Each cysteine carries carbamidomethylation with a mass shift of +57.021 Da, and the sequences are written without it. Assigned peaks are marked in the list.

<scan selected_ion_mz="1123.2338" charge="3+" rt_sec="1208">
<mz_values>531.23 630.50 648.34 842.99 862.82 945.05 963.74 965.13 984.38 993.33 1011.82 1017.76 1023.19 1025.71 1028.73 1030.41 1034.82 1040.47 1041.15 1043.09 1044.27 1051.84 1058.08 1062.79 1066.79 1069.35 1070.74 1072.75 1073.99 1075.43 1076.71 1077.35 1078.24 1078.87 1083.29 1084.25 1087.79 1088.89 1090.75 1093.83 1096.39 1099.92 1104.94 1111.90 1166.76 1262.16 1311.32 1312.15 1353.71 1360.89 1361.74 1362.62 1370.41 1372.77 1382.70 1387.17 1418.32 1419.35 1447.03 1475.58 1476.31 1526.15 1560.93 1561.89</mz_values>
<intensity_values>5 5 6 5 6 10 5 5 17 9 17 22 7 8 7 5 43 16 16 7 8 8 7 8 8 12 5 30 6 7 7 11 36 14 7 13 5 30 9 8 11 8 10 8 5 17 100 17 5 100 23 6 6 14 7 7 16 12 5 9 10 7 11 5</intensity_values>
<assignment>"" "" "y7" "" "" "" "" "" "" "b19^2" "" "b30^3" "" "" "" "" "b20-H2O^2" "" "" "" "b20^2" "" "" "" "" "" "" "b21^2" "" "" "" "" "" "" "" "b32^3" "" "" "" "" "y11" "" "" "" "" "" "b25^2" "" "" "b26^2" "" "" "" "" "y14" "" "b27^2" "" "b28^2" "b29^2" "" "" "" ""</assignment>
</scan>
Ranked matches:
#1 RGEVSGPVLFFSSDASSYVTGQHIVVDGGTSIV (prob. 90%)
Modifications: none
Precursor mass error: +1.9 ppm
Intensity explained: 43%
Bonds covered: 11 of 32
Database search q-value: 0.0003
Observed mass: 3366.680 Da
Stretches of unproven order: R1-V19, H23-V25, S31-I32

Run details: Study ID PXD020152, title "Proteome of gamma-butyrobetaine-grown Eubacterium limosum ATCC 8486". The sample material stems from Eubacterium limosum. The sample: strain: ATCC 8486; genome: CP019962.1; material: cells; treatment: gamma-butyrobetaine as growth substrate; dose: 50 mM; medium: defined anaerobic low salt medium. Protease for the digest: trypsin. The mass spectrometer used for acquisition was Orbitrap Fusion. Fragments were measured at unit resolution, so match them within 0.5 m/z.